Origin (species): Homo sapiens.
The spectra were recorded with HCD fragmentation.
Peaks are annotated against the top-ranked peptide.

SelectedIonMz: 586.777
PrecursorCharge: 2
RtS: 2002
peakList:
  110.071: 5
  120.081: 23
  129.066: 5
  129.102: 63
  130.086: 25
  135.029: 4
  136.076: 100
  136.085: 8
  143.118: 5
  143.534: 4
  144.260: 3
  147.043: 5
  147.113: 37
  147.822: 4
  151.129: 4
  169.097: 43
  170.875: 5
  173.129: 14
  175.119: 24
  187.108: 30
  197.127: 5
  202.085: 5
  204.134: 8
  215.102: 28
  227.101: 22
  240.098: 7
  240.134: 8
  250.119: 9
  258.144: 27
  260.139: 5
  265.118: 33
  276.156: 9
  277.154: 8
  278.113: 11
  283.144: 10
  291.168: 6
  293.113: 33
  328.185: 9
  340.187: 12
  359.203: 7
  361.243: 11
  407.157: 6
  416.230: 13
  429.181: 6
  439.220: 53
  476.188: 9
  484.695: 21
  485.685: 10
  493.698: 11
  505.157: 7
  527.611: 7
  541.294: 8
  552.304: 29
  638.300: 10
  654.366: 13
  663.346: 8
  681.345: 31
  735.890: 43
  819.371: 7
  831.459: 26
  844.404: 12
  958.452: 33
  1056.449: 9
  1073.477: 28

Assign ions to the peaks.
  147.113 y1 +K
  276.156 y2 +E
  439.220 y3 +Y
  552.304 y4 +L
  681.345 y5 +E
  844.404 y6 +Y
  958.452 y7 +N
  1073.477 y8 +D
  215.102 b2 +VD
  129.102 y1-H2O
  130.086 y1-NH3
  258.144 y2-H2O
  1056.449 y8-NH3
  187.108 a2
  250.119 internal NY-CO
  265.118 internal YE-CO
  277.154 internal LY
  278.113 internal NY
  293.113 internal YE
  407.157 internal NYE
  136.076 imm(Y)

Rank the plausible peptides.
VDNYELYEK [high, 99%]

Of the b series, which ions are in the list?
b2.

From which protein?
Cyclin-dependent kinase 9 (CDK9, P50750), residues 256 to 264.

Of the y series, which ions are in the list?
y1, y2, y3, y4, y5, y6, y7 and y8.